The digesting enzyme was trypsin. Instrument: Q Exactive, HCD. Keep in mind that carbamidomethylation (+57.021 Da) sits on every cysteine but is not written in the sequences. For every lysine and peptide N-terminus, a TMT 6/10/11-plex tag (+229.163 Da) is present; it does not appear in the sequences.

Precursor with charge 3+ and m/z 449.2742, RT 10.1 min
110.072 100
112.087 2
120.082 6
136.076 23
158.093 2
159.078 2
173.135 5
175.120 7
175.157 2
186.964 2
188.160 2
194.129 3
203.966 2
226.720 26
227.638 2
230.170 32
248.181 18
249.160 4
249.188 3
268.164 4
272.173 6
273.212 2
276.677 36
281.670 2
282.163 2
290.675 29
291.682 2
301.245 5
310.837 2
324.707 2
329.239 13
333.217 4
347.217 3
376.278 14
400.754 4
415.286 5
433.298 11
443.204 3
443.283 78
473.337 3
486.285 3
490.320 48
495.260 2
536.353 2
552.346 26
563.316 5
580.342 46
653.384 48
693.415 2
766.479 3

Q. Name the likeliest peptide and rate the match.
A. VNHLYGGK
Probability: 99%

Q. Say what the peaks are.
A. 376.28 -> y1 +K, 433.30 -> y2 +G, 490.32 -> y3 +G, 653.38 -> y4 +Y, 329.24 -> b1 +V, 443.28 -> b2 +N, 580.34 -> b3 +H, 290.68 -> b3^2, 347.22 -> b4^2 +L, 563.32 -> b3-NH3, 281.67 -> b3-H2O^2, 282.16 -> b3-NH3^2, 301.25 -> a1, 415.29 -> a2, 552.35 -> a3, 110.07 -> Imm-H, 136.08 -> Imm-Y, 230.17 -> tag ion

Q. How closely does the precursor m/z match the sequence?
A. m/z calculated: 449.2713. Resulting error: +6.5 ppm.